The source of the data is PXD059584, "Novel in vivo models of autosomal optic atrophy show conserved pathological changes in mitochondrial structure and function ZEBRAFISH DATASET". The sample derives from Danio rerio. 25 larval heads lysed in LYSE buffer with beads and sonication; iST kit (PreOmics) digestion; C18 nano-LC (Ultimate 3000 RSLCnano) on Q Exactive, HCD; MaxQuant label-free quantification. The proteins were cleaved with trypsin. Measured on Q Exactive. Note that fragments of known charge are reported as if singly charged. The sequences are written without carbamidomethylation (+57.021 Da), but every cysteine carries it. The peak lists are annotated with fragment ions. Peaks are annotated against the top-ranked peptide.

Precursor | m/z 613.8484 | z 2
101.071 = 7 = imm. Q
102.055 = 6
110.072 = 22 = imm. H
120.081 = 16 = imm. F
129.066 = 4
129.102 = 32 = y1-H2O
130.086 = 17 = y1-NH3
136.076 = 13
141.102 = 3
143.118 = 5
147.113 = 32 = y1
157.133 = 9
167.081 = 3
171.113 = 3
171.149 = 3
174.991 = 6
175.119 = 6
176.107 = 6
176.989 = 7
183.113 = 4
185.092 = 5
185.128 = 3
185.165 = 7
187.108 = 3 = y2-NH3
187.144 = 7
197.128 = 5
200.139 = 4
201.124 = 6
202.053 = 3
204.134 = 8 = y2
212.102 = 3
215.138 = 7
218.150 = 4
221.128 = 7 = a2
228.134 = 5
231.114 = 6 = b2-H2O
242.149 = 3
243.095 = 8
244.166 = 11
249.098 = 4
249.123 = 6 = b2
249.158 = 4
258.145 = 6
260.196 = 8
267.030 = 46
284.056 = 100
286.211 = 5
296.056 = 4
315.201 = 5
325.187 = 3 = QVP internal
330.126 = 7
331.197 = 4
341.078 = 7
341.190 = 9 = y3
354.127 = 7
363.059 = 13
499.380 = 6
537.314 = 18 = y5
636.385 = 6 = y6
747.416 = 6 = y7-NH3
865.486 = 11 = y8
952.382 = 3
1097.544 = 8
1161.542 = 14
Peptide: FTITQVPVHGK, very high, 99%
Elemental formula: C57H91N15O15
Matched intensity: 34%
Bond coverage: 7 of 10
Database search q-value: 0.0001
From protein: FRAS1-related extracellular matrix 2b (frem2b, B6IDE7)
Residues: 1518-1528
Neutral mass: 1225.682 Da